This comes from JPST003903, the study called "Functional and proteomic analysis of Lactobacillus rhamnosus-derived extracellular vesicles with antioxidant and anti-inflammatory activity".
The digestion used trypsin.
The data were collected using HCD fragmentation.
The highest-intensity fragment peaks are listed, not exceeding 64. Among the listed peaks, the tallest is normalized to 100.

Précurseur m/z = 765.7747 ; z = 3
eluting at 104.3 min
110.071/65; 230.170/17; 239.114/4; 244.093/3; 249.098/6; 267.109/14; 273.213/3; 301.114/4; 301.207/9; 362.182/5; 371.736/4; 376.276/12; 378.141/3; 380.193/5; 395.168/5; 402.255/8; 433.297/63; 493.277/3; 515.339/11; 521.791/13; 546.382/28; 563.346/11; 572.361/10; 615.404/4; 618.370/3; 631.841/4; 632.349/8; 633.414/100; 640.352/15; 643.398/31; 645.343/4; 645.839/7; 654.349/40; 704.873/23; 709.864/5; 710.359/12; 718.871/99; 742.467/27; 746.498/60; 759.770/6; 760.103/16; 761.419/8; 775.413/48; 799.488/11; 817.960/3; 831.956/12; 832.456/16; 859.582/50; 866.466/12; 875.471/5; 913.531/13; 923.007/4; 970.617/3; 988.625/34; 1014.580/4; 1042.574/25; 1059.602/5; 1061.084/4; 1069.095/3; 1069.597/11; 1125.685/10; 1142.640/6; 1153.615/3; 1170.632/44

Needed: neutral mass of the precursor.
The neutral mass is 2294.302 Da, from (m/z − 1.00728) × 3.

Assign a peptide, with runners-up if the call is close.
1) [+229.1629]-ATIGAVGNEQHELISIGK[+229.1629]	almost certain

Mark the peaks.
376.276: y1, 433.297: y2, 546.382: y3, 633.414: y4, 746.498: y5, 859.582: y6, 988.625: y7, 1125.685: y8, 563.346: y8++, 301.207: b1, 402.255: b2, 515.339: b3, 572.361: b4, 643.398: b5, 742.467: b6, 799.488: b7, 913.531: b8, 1042.574: b9, 1170.632: b10, 654.349: b11++, 718.871: b12++, 775.413: b13++, 831.956: b14++, 875.471: b15++, 615.404: y4-H2O, 970.617: y7-H2O, 618.370: y9-H2O++, 817.960: y13-H2O++, 1153.615: b10-NH3, 645.343: b11-H2O++, 645.839: b11-NH3++, 709.864: b12-H2O++, 710.359: b12-NH3++, 866.466: b15-H2O++, 923.007: b16-H2O++, 273.213: a1, 1014.580: a9, 1142.640: a10, 759.770: precursor-H2O+++, 760.103: precursor-NH3+++, 239.114: internal-HE-CO, 244.093: internal-NE, 249.098: internal-HE-H2O, 267.109: internal-HE, 301.114: internal-GNE, 362.182: internal-HEL-H2O, 380.193: internal-HEL, 395.168: internal-EQH, 493.277: internal-HELI, 110.071: Imm-H, 230.170: tag ion, 832.456: b14++ M+1

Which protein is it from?
Large ribosomal subunit protein uL2 (rplB, A0A2A5L381), residues 191 to 208.